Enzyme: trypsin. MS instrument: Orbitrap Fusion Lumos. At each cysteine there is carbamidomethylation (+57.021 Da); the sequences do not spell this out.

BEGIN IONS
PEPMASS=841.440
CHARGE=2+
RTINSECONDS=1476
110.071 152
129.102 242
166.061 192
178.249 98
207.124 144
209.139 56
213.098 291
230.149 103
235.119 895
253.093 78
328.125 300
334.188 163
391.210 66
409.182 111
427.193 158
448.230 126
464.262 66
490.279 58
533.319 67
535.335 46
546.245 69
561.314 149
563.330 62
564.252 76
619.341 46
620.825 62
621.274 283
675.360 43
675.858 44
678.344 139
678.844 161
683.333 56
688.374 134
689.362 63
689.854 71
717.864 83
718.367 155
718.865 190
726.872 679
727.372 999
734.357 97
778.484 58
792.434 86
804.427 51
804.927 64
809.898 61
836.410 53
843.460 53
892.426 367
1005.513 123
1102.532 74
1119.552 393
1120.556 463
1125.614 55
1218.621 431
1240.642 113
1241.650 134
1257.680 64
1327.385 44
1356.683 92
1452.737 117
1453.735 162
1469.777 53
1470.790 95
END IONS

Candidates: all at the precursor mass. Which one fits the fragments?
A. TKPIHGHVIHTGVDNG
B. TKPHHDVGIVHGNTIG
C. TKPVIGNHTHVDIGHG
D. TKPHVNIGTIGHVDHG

D fits best. b and y ion matches: 4 for A, 6 for B, 7 for C and 17 for D.

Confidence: 99%
Assignments:
| m/z | ion |
|---|---|
| 727.372 | y14^2 13C |
| 235.119 | int. PH |
| 726.872 | y14^2 |
| 1120.556 | y11 13C |
| 1218.621 | y12 |
| 1119.552 | y11 |
| 892.426 | y9 |
| 328.125 | y3 |
| 213.098 | y2 |
| 621.274 | y6 |
| 334.188 | int. PHV |
| 1453.735 | y14 13C |
| 678.844 | y13^2 13C |
| 427.193 | y4 |
| 110.071 | imm. H |
| 561.314 | int. PHVNI |
| 207.124 | int. PH-28 |
| 678.344 | y13^2 |
| 448.230 | int. PHVN |
| 1005.513 | y10 |
| 1452.737 | y14 |
| 409.182 | y4-18 |
| 230.149 | b2 |
| 734.357 | y7 |
| 1470.790 | b14 13C |
| 717.864 | y14-18^2 |
| 253.093 | int. DH |
| 564.252 | y5 |
| 1102.532 | y11-17 |
| 546.245 | y5-18 |
| 464.262 | b4 |
| 563.330 | b5 |
| 1469.777 | b14 |
| 619.341 | b12-18^2 |
| 535.335 | a5 |